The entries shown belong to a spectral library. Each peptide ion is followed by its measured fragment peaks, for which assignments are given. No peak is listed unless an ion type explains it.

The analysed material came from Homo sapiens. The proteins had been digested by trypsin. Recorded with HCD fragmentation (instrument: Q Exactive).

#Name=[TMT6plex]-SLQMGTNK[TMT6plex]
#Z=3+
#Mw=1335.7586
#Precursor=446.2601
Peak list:
  [141.066]=2 "internal-GT-H2O"
  [159.076]=3 "internal-GT"
  [230.170]=82 "cleaved tag"
  [289.207]=7 "a1"
  [315.692]=10 "y4-H2O 2+"
  [317.202]=45 "b1"
  [376.276]=41 "y1"
  [402.291]=22 "a2"
  [412.277]=8 "b2-H2O"
  [430.286]=82 "b2"
  [473.293]=13 "y2-NH3"
  [490.319]=41 "y2"
  [530.350]=23 "a3"
  [541.318]=4 "b3-NH3"
  [558.345]=100 "b3"
  [573.356]=2 "y3-H2O"
  [591.366]=15 "y3"
  [630.377]=24 "y4-H2O"
  [648.388]=22 "y4"
  [661.393]=3 "a4"
  [672.360]=6 "b4-NH3"
  [689.385]=10 "b4"
  [746.406]=9 "b5"
  [761.418]=5 "y5-H2O"
  [779.429]=6 "y5"
$$$$
Match probability: 99%

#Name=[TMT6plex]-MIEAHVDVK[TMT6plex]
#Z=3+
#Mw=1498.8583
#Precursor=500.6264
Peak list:
  [181.108]=4 "internal-AH-CO"
  [209.103]=8 "internal-AH"
  [209.139]=8 "internal-HV-CO"
  [230.170]=60 "cleaved tag"
  [237.134]=2 "internal-HV"
  [333.215]=8 "a1"
  [352.161]=3 "internal-HVD"
  [361.210]=27 "b1"
  [376.275]=44 "y1"
  [406.220]=13 "b5 2+"
  [413.751]=2 "y5 2+"
  [423.198]=2 "internal-AHVD"
  [446.299]=6 "a2"
  [474.294]=21 "b2"
  [475.344]=58 "y2"
  [513.267]=10 "b7 2+"
  [572.364]=1 "y3-H2O"
  [575.343]=9 "a3"
  [590.371]=58 "y3"
  [603.337]=100 "b3"
  [646.380]=16 "a4"
  [674.374]=98 "b4"
  [689.439]=27 "y4"
  [783.437]=2 "a5"
  [811.434]=7 "b5"
$$$$
Match probability: 99%